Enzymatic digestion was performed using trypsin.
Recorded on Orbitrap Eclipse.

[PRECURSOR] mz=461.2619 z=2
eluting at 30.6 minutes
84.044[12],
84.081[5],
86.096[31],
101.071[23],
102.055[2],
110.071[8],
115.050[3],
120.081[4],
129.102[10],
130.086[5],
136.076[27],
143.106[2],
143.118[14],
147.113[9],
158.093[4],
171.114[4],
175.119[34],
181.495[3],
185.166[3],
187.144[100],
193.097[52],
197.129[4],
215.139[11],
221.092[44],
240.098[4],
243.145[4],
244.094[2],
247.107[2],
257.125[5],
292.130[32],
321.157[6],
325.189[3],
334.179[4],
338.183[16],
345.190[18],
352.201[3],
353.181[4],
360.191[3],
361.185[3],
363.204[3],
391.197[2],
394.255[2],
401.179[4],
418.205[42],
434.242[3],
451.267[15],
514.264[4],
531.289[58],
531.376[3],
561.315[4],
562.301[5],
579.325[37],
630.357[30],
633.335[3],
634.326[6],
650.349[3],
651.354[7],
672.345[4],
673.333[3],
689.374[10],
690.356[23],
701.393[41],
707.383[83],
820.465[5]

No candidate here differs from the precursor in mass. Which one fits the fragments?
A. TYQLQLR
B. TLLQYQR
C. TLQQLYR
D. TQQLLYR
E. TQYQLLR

Best fit: C
Matches (b and y ions) = 3 for A, 4 for B, 7 for C, 4 for D and 3 for E.

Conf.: secure, 99%
Explained peaks: 175.119 (y1) | 338.183 (y2) | 451.267 (y3) | 579.325 (y4) | 707.383 (y5) | 820.465 (y6) | 215.139 (b2) | 158.093 (y1-17) | 321.157 (y2-17) | 434.242 (y3-17) | 561.315 (y4-18) | 562.301 (y4-17) | 690.356 (y5-17) | 197.129 (b2-18) | 325.189 (b3-18) | 187.144 (a2) | 257.125 (int QQ) | 84.044 (immonium Q-17) | 86.096 (immonium L/I) | 101.071 (immonium Q) | 136.076 (immonium Y)